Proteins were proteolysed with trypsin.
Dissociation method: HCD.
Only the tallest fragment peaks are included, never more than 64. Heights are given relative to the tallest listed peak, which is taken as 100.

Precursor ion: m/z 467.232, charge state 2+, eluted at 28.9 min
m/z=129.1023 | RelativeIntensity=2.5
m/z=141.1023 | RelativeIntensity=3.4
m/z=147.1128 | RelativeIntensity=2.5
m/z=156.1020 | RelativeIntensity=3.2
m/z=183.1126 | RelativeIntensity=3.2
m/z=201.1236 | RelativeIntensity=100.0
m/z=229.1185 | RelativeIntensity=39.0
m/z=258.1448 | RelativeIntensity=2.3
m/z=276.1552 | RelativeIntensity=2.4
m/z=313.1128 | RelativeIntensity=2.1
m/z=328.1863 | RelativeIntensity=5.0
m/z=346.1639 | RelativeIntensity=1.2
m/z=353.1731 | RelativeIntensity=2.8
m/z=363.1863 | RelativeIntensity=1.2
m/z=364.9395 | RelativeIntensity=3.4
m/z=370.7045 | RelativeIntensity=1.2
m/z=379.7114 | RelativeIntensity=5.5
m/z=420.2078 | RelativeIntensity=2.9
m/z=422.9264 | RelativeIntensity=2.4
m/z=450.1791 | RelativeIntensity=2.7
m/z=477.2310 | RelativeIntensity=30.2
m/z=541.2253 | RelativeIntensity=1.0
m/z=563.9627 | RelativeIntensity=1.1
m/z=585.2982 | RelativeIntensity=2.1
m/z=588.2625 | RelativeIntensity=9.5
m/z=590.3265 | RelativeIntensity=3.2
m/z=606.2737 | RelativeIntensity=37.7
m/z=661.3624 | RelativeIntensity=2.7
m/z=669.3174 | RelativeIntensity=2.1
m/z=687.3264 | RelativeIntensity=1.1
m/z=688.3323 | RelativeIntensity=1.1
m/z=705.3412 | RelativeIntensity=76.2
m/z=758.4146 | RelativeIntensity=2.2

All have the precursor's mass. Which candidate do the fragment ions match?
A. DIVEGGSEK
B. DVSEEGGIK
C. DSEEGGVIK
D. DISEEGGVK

A. Matched b and y fragment ions: 10 for A, 1 for B, 1 for C and 4 for D.

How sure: secure
Explained peaks:
- y1 +K, 147.1128
- y2 +E, 276.1552
- y3 +S, 363.1863
- y4 +G, 420.2078
- y5 +G, 477.2310
- y6 +E, 606.2737
- y7 +V, 705.3412
- y7 2+, 353.1731
- b2 +DI, 229.1185
- b3 +V, 328.1863
- y1-H2O, 129.1023
- y2-H2O, 258.1448
- y3-NH3, 346.1639
- y6-H2O, 588.2625
- y7-H2O, 687.3264
- a2, 201.1236